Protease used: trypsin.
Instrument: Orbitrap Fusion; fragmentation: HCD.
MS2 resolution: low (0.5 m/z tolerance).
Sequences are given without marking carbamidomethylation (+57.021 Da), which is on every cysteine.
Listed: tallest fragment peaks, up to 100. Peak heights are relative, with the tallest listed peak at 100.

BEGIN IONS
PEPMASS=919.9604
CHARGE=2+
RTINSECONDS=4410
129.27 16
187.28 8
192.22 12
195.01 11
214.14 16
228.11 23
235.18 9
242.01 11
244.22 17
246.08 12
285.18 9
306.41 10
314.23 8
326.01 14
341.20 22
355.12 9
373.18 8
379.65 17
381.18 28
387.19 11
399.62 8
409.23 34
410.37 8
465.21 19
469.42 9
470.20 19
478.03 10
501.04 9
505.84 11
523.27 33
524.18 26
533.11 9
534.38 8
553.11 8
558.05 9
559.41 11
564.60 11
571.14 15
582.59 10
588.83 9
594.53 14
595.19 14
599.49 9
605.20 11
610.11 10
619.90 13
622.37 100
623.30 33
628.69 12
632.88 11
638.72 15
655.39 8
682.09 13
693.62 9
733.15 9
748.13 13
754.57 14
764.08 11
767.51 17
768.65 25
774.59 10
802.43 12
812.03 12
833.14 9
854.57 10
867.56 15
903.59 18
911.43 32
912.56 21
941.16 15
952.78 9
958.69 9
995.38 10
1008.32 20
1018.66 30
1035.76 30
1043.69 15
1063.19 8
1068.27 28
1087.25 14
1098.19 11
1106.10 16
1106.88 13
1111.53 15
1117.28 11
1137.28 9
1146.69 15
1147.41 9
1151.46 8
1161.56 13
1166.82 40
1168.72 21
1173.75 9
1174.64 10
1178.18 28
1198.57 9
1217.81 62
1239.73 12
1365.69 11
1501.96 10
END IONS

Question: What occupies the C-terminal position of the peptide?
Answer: Lysine, symbol K.

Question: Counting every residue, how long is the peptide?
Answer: A total of 18 residues.

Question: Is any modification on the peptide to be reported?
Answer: Yes. Present: cyclisation to pyroglutamate on the N-terminus.

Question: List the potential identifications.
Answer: (pyro)-QALLNVAQDTGSSTPEPK, probability 0.99

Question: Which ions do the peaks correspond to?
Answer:
- y2, 244.22
- y3, 373.18
- y4, 470.20
- y8, 802.43
- y9, 903.59
- y10, 1018.66
- y11, 1146.69
- y12, 1217.81
- b4, 409.23
- b5, 523.27
- b6, 622.37
- b7, 693.62
- a4, 381.18
- parent-18^2, 911.43
- b4 iso1, 410.37
- b6 iso1, 623.30

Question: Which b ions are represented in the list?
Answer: b4, b5, b6 and b7.

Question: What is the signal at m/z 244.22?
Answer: For m/z 244.22, the assignment is y2: the last 2 residues (PK), charge 1+.

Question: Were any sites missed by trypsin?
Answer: No missed sites.